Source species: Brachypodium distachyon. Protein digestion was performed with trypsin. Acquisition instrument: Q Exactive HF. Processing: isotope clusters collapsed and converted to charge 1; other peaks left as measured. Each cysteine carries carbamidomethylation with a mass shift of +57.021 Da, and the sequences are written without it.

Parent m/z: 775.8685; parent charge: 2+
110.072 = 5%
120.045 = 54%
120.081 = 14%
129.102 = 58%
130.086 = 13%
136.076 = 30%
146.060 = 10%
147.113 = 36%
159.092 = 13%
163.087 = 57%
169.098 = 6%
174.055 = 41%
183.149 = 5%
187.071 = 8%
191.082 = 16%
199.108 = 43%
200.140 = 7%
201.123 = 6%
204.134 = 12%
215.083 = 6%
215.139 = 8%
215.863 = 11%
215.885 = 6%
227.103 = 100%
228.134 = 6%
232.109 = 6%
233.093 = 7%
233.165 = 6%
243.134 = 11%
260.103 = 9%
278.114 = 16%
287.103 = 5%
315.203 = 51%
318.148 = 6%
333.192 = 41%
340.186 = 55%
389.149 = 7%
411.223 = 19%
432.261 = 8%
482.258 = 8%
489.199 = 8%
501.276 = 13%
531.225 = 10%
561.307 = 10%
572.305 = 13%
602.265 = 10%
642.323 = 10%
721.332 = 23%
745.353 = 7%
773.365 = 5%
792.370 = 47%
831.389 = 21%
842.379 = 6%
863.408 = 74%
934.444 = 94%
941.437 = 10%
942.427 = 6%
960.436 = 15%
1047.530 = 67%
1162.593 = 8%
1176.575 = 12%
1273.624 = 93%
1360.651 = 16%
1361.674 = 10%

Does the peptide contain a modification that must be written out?
Yes, this peptide carries oxidation to kynurenine on W1.

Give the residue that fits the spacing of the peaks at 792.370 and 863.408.
With a residue mass of 71.037, alanine (A) matches the gap of 71.038.

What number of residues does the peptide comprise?
13 residues.

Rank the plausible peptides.
#1 W(kyn)SPELAAACEVWK | 0.90

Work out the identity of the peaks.
129.102 [y1-H2O]; 130.086 [y1-NH3]; 147.113 [y1]; 159.092 [imm W]; 163.087 [a1]; 199.108 [internal PE-CO]; 215.139 [internal EL-CO]; 227.103 [internal PE]; 243.134 [internal EL]; 260.103 [b2-H2O]; 278.114 [b2]; 333.192 [y2]; 340.186 [internal PEL]; 389.149 [internal CEV]; 411.223 [internal PELA]; 432.261 [y3]; 482.258 [internal PELAA]; 561.307 [y4]; 721.332 [y5]; 792.370 [y6]; 863.408 [y7]; 934.444 [y8]; 1047.530 [y9]; 1176.575 [y10]; 1273.624 [y11]; 1360.651 [y12]

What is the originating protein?
Ribulose bisphosphate carboxylase large chain (rbcL, B3TN59), residues 451 to 463; it is shared, with other genes numbering 3.

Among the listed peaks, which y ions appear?
y1, y2, y3, y4, y5, y6, y7, y8, y9, y10, y11 and y12.

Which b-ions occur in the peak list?
b2.